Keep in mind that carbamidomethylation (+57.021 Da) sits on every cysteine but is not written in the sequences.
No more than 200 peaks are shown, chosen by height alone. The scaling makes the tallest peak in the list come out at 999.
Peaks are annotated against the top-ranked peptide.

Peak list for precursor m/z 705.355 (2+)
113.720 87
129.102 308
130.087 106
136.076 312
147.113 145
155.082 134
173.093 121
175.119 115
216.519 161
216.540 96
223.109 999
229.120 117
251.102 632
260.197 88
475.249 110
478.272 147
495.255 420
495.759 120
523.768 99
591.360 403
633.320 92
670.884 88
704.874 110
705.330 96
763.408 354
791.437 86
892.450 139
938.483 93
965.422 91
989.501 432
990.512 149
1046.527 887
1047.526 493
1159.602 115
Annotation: 175.119 y1 +R | 478.272 y4 +GFV | 591.360 y5 +I | 763.408 y7 +GD | 892.450 y8 +E | 989.501 y9 +P | 495.255 y9++ | 1046.527 y10 +G | 523.768 y10++ | 1159.602 y11 +L | 251.102 b2 +SY | 223.109 a2 | 155.082 internal-GP | 229.120 internal-DI | 136.076 imm(Y) | 495.759 y9++ iso1 | 990.512 y9 iso1 | 1047.526 y10 iso1
Match: SYLGPEGDIGFVR (confidence 99%)
Modifications: none; Formula: C64H96N16O20; Cleavages seen: 8 of 12

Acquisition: Sample details: organism: biofilm bacterial community (Sphingomonas, Caulobacter, Acidovorax); material: biofilm scraped from pool wall; setting: storage pool for radioactive materials in a nuclear facility. Digestion of the proteins employed trypsin. The spectra were recorded on Q Exactive HF.